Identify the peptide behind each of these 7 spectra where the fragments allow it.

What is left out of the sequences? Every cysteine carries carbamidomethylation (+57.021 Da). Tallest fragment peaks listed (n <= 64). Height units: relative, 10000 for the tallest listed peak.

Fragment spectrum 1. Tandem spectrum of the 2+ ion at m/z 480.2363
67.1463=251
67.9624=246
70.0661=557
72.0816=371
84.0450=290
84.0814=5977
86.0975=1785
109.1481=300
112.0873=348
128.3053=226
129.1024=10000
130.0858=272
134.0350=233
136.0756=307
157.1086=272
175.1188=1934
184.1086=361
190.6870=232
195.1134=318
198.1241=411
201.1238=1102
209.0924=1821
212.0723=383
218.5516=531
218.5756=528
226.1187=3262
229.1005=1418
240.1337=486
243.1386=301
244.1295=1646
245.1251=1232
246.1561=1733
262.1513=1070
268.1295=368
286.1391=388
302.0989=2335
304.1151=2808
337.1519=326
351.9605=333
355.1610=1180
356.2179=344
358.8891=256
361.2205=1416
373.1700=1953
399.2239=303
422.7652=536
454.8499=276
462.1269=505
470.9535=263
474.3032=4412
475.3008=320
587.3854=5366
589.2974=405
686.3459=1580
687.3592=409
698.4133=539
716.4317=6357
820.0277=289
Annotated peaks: -
Candidate: no confident match

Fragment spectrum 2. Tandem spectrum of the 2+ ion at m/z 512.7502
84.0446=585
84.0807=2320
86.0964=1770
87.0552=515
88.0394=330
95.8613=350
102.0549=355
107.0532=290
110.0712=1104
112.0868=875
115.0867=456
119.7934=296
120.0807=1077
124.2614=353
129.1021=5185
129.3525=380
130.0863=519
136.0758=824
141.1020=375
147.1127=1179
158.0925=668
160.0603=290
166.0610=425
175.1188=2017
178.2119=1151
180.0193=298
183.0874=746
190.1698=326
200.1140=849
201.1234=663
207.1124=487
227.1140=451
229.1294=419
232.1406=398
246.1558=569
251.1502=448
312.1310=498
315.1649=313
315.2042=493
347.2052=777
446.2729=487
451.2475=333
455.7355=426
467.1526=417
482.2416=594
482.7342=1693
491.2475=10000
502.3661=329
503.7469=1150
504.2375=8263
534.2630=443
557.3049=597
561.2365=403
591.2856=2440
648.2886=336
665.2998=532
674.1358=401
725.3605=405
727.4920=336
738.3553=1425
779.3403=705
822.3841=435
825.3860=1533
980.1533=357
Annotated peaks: y1 at 175.1188, y2 at 246.1558, y4 at 446.2729, b7 at 779.3403, y1-NH3 at 158.0925, y2-NH3 at 229.1294, y6-H2O^2 at 315.1649, precursor-H2O^2 at 503.7469, precursor-NH3^2 at 504.2375, imm(L/I) at 86.0964, imm(N) at 87.0552, imm(R-NH3) at 112.0868
Candidate: T(+79.97)VPNSISAR (toss-up); or TVPNS(+79.97)ISAR (long shot)
The doubt is over which residue is modified.

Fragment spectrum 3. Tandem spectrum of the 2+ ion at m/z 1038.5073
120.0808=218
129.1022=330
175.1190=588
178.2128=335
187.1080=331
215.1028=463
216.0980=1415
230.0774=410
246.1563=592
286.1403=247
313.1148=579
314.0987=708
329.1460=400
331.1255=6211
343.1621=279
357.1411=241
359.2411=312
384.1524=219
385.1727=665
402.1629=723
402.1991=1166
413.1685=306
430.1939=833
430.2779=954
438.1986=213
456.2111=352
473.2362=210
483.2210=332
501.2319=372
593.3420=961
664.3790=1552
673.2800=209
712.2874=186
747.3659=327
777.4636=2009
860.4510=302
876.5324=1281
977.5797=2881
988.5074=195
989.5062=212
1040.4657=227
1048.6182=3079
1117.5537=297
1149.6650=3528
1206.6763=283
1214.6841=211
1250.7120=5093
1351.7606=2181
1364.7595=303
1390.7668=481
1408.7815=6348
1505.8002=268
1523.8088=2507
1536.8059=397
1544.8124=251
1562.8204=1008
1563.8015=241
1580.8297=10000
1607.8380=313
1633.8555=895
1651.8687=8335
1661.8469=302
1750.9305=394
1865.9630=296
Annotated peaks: -
Candidate: no confident match

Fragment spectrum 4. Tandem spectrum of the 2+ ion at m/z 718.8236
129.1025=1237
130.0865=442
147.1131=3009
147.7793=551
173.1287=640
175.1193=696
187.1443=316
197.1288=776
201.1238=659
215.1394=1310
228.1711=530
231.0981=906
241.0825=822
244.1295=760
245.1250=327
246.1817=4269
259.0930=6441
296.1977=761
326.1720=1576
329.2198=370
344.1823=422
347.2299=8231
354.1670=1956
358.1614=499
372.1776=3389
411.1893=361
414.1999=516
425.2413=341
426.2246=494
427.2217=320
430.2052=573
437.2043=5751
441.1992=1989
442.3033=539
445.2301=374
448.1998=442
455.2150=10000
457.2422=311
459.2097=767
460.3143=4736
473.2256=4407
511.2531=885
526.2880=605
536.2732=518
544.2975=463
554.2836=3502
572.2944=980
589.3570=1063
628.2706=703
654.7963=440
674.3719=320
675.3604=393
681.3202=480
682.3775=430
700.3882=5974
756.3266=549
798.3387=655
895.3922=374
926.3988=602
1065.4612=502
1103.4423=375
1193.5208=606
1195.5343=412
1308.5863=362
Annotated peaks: y1 at 147.1131, y2 at 246.1817, y3 at 347.2299, y8 at 1065.4612, b2 at 259.0930, b3 at 372.1776, y1-H2O at 129.1025, y1-NH3 at 130.0865, y2-H2O at 228.1711, y3-H2O at 329.2198, y4-NH3 at 445.2301, b2-H2O at 241.0825, b3-H2O at 354.1670, b4-H3PO4 at 455.2150, a2 at 231.0981, a3 at 344.1823, TV-CO internal at 173.1287, TV internal at 201.1238
Candidate: (+42.01)-SELT(+79.97)T(+79.97)KIDTVK (very likely)
Modifications: acetylation on the N-terminus, phosphorylation on T4 and phosphorylation on T5; Molecular formula: C55H99N13O27P2; Precursor error: +5.4 ppm

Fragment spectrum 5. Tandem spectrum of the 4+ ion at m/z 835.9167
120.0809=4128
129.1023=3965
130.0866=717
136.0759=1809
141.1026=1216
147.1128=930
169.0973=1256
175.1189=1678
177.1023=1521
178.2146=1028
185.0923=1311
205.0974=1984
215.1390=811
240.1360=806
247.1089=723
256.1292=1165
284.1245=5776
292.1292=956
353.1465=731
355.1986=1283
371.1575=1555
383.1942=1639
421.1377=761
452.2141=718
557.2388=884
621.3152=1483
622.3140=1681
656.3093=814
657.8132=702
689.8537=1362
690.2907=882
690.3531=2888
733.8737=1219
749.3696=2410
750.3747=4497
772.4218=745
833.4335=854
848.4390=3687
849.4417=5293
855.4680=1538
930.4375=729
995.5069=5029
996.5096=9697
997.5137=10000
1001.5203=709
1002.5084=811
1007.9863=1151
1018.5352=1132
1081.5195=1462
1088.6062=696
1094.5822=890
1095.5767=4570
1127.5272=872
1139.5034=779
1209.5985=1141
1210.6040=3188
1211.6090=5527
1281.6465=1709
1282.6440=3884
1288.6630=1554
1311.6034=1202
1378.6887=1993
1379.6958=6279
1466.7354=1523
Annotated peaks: -
Candidate: unassigned

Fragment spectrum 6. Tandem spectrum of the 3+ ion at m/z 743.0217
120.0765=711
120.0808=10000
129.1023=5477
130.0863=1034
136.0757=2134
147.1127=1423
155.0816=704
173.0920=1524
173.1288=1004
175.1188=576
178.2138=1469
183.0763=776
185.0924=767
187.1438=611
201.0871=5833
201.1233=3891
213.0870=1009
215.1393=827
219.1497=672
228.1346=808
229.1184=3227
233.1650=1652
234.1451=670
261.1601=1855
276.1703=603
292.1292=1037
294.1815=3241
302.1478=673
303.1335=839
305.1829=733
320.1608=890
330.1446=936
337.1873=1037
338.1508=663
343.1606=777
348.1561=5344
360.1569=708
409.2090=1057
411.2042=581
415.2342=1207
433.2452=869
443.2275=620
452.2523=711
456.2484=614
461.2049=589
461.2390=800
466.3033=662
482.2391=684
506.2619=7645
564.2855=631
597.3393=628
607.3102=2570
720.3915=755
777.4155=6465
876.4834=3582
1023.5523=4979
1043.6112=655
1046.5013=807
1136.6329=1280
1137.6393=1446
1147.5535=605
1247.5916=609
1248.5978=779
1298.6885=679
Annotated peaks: -
Candidate: unassigned

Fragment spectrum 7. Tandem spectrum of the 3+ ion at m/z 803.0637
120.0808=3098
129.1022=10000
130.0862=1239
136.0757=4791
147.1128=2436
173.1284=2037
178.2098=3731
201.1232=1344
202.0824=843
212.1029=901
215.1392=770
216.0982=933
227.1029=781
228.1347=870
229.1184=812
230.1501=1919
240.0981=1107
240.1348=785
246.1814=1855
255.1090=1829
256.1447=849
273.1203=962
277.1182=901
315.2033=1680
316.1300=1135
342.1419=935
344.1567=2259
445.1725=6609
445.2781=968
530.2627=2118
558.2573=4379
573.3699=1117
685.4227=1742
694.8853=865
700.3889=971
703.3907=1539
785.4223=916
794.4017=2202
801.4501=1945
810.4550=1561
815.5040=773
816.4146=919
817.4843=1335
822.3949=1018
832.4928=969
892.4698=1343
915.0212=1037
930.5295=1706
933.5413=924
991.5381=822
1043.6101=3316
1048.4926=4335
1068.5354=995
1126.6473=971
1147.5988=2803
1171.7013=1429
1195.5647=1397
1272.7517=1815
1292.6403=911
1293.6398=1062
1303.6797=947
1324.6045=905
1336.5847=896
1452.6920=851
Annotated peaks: -
Candidate: no peptide assigned

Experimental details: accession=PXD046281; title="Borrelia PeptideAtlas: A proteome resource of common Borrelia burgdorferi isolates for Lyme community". Source organism: Borreliella burgdorferi.